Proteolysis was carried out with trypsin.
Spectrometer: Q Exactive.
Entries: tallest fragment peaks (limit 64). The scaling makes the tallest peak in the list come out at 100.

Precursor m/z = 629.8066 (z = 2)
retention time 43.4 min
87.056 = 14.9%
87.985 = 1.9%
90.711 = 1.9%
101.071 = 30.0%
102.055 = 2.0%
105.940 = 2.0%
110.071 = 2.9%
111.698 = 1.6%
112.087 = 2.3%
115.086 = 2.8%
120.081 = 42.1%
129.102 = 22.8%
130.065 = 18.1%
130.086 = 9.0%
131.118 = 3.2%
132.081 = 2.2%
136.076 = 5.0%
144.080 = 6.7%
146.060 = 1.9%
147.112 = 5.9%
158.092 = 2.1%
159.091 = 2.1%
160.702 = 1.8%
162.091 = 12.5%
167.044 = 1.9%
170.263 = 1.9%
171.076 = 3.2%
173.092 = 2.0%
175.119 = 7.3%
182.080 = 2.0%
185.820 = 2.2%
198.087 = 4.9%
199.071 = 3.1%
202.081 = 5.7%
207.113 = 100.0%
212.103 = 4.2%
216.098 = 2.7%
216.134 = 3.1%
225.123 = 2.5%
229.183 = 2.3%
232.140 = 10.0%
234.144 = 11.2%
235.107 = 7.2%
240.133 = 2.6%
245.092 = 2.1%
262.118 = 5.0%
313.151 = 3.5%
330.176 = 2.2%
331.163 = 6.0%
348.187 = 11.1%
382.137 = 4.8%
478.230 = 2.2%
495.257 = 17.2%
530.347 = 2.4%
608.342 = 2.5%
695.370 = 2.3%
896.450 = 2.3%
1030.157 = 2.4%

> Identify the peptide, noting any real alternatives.
SFQSNSIFNSK 0.99

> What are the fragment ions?
147.112: y1
234.144: y2
348.187: y3
495.257: y4
608.342: y5
695.370: y6
896.450: y8
235.107: b2
129.102: y1-18
130.086: y1-17
216.134: y2-18
330.176: y3-18
331.163: y3-17
478.230: y4-17
207.113: a2
198.087: int QS-18
202.081: int SN
216.098: int QS
262.118: int FN
87.056: immonium N
101.071: immonium Q
120.081: immonium F